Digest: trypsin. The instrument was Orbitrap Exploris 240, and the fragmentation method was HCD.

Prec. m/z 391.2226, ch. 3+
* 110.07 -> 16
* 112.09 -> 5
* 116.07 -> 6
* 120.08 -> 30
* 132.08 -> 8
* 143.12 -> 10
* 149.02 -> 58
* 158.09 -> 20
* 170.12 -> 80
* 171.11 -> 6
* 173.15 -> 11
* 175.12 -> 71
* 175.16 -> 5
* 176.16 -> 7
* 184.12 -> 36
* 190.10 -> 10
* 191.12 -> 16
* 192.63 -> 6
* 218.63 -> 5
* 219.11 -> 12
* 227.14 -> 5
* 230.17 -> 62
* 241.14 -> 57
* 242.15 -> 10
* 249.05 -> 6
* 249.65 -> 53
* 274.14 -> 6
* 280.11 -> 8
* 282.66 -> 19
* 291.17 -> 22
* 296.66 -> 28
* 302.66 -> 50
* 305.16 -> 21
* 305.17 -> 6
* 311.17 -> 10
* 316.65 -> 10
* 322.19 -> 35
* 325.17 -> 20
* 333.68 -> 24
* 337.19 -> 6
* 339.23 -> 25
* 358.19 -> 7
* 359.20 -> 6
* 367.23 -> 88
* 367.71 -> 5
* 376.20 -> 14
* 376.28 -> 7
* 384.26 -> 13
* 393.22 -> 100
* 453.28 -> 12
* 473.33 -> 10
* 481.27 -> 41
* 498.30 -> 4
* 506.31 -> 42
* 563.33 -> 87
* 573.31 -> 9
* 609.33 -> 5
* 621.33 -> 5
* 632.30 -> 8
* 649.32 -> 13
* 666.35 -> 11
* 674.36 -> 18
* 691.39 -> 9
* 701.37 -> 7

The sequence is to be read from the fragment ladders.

With a charge of 3+, the precursor at m/z 391.2226 amounts to 1170.646 Da as a neutral molecule.

The y series is read from the C-terminus and starts from water plus a proton (19.018):
y1 175.12: +156.10 = R
y2 322.19: +147.07 = F
y3 393.22: +71.03 = A
y4 506.31: +113.09 = L/I
y5 563.33: +57.02 = G
y6 691.39: +128.06 = Q
Gap between the last y ion and the whole peptide (MH+): 480.26 = a gap that may be H + N, after taking off the terminal +229.16 (this step gives no order)

b series, read from the N-terminus, beginning at a proton (1.007):
b1 367.23: +366.22 = H with the terminal +229.16
b2 481.27: +114.04 = N
b3 609.33: +128.06 = Q
b4 666.35: +57.02 = G

The peptide in the match is (+229.16)-HNQGLAFR, at 1170.646 Da by calculation. Note that the steps do not separate L from I.

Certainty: firm, 99%
Matched peaks: 175.12 is y1, 322.19 is y2, 393.22 is y3, 506.31 is y4, 563.33 is y5, 691.39 is y6, 367.23 is b1, 184.12 is b1++, 481.27 is b2, 241.14 is b2++, 609.33 is b3, 305.17 is b3++, 666.35 is b4, 333.68 is b4++, 158.09 is y1-NH3, 305.16 is y2-NH3, 376.20 is y3-NH3, 674.36 is y6-NH3, 296.66 is b3-NH3++, 649.32 is b4-NH3, 325.17 is b4-NH3++, 339.23 is a1, 453.28 is a2, 143.12 is int. GL-CO, 171.11 is int. GL, 191.12 is int. AF-CO, 219.11 is int. AF, 242.15 is int. GLA, 110.07 is immonium H, 112.09 is immonium R-NH3, 120.08 is immonium F, 230.17 is intact tag